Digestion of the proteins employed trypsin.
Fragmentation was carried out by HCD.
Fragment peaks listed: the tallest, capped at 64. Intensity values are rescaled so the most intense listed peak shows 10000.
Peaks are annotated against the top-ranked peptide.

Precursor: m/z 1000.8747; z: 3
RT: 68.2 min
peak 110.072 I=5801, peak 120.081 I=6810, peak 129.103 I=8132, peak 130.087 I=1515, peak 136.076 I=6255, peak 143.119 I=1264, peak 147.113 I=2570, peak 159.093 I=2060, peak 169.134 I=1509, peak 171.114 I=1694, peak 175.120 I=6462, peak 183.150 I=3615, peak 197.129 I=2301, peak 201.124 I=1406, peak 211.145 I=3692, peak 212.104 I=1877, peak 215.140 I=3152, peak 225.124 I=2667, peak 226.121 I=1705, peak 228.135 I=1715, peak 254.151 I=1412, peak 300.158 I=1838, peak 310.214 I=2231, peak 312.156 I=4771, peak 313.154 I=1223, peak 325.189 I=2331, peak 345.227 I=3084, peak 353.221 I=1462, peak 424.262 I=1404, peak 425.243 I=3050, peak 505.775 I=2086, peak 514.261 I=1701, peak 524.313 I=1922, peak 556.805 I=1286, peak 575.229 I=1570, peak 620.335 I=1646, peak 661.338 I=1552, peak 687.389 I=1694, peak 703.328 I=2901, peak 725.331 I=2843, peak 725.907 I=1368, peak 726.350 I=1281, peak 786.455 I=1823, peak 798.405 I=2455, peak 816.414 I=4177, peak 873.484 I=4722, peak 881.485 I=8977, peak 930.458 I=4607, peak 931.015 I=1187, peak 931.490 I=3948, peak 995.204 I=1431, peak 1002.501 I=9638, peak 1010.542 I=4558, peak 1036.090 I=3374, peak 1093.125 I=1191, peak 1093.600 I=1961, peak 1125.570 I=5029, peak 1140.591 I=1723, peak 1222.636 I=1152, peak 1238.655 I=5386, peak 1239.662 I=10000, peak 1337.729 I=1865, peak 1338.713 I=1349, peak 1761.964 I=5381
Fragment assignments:
* 175.120 = y1
* 345.227 = y3
* 687.389 = y6
* 786.455 = y7
* 873.484 = y8
* 1010.542 = y9
* 505.775 = y9^2+
* 1125.570 = y10
* 1238.655 = y11
* 1337.729 = y12
* 725.907 = y13^2+
* 1761.964 = y16
* 881.485 = y16^2+
* 931.015 = y17^2+
* 1036.090 = y19^2+
* 1093.125 = y20^2+
* 171.114 = b2
* 575.229 = b6
* 703.328 = b7
* 816.414 = b8
* 930.458 = b9
* 514.261 = b10^2+
* 1140.591 = b11
* 1239.662 = b12
* 620.335 = b12^2+
* 798.405 = b8-H2O
* 1222.636 = b12-NH3
* 143.119 = a2
* 995.204 = prec-NH3^3+
* 169.134 = internal VP-CO
* 183.150 = internal PL-CO
* 197.129 = internal VP
* 211.145 = internal PL
* 212.104 = internal NP
* 228.135 = internal IN
* 310.214 = internal PLV
* 312.156 = internal PVD
* 325.189 = internal INP
* 425.243 = internal PVDL
* 524.313 = internal PVDLV
* 110.072 = imm H
Putative peptide: LGSDSDKINPLVPVDLVIDHSVQVDVAR, 99%
PTMs: none
Monoisotopic mass: 2999.5928 Da
Intensity explained: 66%
Backbone bonds with an ion: 18 of 27
Precursor neutral mass: 2999.602 Da
Stretches of unproven order: L1-G2, S3-D6, P13-D15, Q23-D25, V26-A27